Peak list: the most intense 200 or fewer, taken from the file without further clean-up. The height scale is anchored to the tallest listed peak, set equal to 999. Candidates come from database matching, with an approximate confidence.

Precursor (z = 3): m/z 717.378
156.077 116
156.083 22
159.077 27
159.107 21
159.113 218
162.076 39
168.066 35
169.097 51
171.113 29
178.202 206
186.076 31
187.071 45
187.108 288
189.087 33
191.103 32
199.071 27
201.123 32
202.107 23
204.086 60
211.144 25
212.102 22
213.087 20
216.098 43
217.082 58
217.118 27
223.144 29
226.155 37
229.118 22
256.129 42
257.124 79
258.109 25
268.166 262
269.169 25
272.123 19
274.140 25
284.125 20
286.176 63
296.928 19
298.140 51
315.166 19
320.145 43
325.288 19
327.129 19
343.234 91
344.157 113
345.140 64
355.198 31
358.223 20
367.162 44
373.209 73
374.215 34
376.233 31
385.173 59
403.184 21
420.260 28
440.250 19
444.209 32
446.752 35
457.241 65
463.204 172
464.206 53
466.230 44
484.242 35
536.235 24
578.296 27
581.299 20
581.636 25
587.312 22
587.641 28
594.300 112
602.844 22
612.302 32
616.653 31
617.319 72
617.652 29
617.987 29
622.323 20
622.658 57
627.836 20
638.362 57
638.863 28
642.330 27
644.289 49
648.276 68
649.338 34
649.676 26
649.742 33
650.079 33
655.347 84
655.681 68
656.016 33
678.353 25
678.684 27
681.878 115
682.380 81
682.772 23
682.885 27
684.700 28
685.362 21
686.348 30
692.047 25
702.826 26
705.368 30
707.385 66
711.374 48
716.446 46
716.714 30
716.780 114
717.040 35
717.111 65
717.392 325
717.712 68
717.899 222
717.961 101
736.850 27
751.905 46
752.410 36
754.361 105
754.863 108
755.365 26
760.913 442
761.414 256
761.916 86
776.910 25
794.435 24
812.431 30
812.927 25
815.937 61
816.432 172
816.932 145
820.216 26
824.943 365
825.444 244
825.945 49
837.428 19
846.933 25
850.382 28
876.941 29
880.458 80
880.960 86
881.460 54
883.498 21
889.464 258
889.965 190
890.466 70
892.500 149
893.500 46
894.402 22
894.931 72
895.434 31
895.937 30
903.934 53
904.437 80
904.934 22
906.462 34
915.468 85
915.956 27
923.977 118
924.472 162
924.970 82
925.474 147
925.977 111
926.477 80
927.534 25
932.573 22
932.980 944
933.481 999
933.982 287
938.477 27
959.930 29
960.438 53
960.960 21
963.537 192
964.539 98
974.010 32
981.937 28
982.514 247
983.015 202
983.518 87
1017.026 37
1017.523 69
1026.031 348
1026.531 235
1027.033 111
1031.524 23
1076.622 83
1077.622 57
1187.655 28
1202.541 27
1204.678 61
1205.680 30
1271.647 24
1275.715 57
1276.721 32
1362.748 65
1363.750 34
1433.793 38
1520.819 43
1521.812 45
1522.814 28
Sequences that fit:
- VSVSEQSASAQLAGKIHLSTH 99%
Modified residues: none
Matched intensity: 69%
Bonds covered: 19 of 20
Taxon: Physcomitrium patens
Observed mass: 2149.112 Da
Fragment annotation:
156.077: y1
257.124: y2
344.157: y3
457.241: y4
594.300: y5
707.385: y6
892.500: y8
446.752: y8^2
963.537: y9
1076.622: y10
1204.678: y11
602.844: y11^2
1275.715: y12
638.362: y12^2
1362.748: y13
681.878: y13^2
1433.793: y14
1520.819: y15
760.913: y15^2
824.943: y16^2
889.464: y17^2
932.980: y18^2
622.323: y18^3
982.514: y19^2
655.347: y19^3
1026.031: y20^2
187.108: b2
286.176: b3
373.209: b4
1187.655: y11-NH3
751.905: y15-H2O^2
815.937: y16-H2O^2
816.432: y16-NH3^2
880.458: y17-H2O^2
923.977: y18-H2O^2
924.472: y18-NH3^2
1017.026: y20-H2O^2
1017.523: y20-NH3^2
169.097: b2-H2O
268.166: b3-H2O
355.198: b4-H2O
484.242: b5-H2O
612.302: b6-H2O
159.113: a2
711.374: parent-H2O^3
159.077: int. SA
189.087: int. ST
199.071: int. SE-H2O
201.123: int. LS
216.098: int. QS
217.082: int. SE
256.129: int. SVS-H2O
258.109: int. EQ
274.140: int. SVS
327.129: int. SEQ-H2O
345.140: int. SEQ
403.184: int. SVSE
444.209: int. VSEQ
269.169: b3-H2O iso1
374.215: b4 iso1
638.863: y12^2 iso1
655.681: y19^3 iso1
656.016: y19^3 iso2
682.380: y13^2 iso1
682.885: y13^2 iso2
752.410: y15-H2O^2 iso1
761.414: y15^2 iso1
761.916: y15^2 iso2
816.932: y16-NH3^2 iso1
825.444: y16^2 iso1
825.945: y16^2 iso2
880.960: y17-H2O^2 iso1
881.460: y17-H2O^2 iso2
889.965: y17^2 iso1
890.466: y17^2 iso2
893.500: y8 iso1
924.970: y18-NH3^2 iso1
925.474: y18-NH3^2 iso2
925.977: y18-NH3^2 iso3
933.481: y18^2 iso1
933.982: y18^2 iso2
964.539: y9 iso1
983.015: y19^2 iso1
983.518: y19^2 iso2
1026.531: y20^2 iso1
1027.033: y20^2 iso2
1077.622: y10 iso1
1205.680: y11 iso1
1276.721: y12 iso1
1363.750: y13 iso1
1521.812: y15 iso1
1522.814: y15 iso2

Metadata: The sample originates from Physcomitrium patens. Peptidomic mass spectrometry of the moss Physcomitrella patens was used to validate translation of small open reading frames predicted in long non-coding RNAs. These peptides were analyzed without prior protease digestion. Measured on Q Exactive HF (HCD).